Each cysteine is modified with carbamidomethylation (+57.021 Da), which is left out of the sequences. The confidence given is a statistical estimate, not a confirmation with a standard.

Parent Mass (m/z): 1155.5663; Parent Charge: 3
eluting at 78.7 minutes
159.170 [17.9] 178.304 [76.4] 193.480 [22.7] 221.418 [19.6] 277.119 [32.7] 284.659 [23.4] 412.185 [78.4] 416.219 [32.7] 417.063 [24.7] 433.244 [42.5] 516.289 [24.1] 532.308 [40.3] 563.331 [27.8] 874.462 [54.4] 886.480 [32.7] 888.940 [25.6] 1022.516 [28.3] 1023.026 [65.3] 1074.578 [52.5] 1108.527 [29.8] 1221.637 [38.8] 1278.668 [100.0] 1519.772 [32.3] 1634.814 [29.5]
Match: IIGMTTFGESAPADQLFEMFGFTVENVVNTAK 90%
PTMs: none
Molecular formula: C156H238N36O49S2
Calculated monoisotopic mass: 3463.6680 Da
Matched intensity: 55%
Bond coverage: 8 of 31
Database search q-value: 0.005
Measured neutral mass: 3463.677 Da
Order not fixed by the main ion series: I1-T5, T6-A11, P12-F20, T23-V24, E25-V27, N29-K32
Interpreted peaks:
ion	m/z
y4	433.244
y5	532.308
y8	874.462
y10	1074.578
y11	1221.637
y12	1278.668
b5	516.289
b11	1108.527
y4-17	416.219
internal-FE	277.119
internal-PADQ	412.185

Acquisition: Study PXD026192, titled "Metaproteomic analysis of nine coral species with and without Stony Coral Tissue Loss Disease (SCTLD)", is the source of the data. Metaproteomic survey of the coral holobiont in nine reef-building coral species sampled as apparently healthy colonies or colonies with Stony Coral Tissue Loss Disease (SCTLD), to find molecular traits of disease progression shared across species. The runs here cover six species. Sample details: organism: Diploria labyrinthiformis; material: coral nubbin (tissue with skeleton). Digestion of the proteins employed trypsin. MS used: Orbitrap Fusion Lumos.